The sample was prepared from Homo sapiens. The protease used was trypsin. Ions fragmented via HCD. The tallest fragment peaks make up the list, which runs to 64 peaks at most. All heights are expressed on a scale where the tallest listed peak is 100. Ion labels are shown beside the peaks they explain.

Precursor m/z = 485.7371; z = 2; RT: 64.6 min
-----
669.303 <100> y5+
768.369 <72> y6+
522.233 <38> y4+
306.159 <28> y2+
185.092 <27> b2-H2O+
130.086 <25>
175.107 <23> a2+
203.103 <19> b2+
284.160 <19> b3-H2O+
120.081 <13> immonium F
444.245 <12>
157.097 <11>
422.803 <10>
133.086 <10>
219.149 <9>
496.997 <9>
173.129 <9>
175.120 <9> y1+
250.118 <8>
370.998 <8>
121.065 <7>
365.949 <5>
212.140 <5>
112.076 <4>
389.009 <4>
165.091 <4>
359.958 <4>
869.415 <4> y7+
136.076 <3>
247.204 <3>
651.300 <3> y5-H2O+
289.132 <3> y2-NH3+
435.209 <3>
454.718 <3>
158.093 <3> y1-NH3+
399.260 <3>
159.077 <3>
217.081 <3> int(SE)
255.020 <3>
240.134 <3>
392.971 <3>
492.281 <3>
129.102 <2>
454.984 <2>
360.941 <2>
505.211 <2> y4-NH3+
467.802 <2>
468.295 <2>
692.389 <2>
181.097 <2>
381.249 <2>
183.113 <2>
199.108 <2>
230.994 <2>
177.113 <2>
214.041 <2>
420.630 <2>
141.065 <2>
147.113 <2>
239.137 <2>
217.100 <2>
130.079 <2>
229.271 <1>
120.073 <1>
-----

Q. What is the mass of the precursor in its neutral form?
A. From (m/z − 1.00728) × 2 we get 969.460 Da.

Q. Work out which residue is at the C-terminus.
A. Arginine [R].

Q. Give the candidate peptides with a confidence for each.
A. TTVFSEMR
Probability: 99%